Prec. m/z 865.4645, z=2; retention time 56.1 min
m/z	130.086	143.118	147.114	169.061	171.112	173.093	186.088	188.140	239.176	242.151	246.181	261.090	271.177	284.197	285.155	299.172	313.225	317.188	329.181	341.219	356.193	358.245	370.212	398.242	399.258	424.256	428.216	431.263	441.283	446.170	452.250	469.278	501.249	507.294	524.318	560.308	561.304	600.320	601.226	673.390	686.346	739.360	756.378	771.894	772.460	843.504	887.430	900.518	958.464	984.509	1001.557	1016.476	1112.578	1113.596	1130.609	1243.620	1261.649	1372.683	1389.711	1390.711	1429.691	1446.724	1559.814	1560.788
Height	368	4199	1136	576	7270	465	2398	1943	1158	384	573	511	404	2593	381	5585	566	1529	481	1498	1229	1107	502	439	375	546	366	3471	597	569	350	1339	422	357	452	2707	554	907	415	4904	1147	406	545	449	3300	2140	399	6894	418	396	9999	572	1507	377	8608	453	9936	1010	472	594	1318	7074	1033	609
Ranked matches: {"AVIGQMETGAVLENAVK": 0.99}
Molecular formula: C74H128N20O25S; Precursor error: +3.7 ppm; Matched intensity: 85%; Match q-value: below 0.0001; Source protein: Dehydratase, IlvD/Edd family (BruAb2_0293, Q579F7); Position in protein: 570-586; Organism: Brucella abortus; Measured neutral mass: 1728.914 Da
Assigned peaks: y1-NH3 at 130.09, a2 at 143.12, y1 at 147.11, b2 at 171.11, internal-GQ at 186.09, y2 at 246.18, internal-ME at 261.09, b3 at 284.20, internal-NAV at 285.16, internal-IGQ at 299.17, a4 at 313.23, internal-TGAV at 329.18, b4 at 341.22, internal-VIGQ at 398.24, internal-LENA at 428.22, y4 at 431.26, a5 at 441.28, internal-GQME at 446.17, b5-NH3 at 452.25, b5 at 469.28, y5 at 560.31, b6 at 600.32, y6 at 673.39, y13-H2O++ at 686.35, y15-NH3++ at 771.89, y7 at 772.46, y8 at 843.50, b9 at 887.43, y9 at 900.52, b10 at 958.46, y10 at 1001.56, y11 at 1130.61, y12 at 1261.65, y13-NH3 at 1372.68, y13 at 1389.71, y13 isotope at 1390.71, y14-NH3 at 1429.69, y14 at 1446.72, y15 at 1559.81

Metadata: The sample material stems from Brucella abortus. Sample conditions: strain: 104-M; material: cells. Digested with trypsin. The instrument in this experiment was Q Exactive.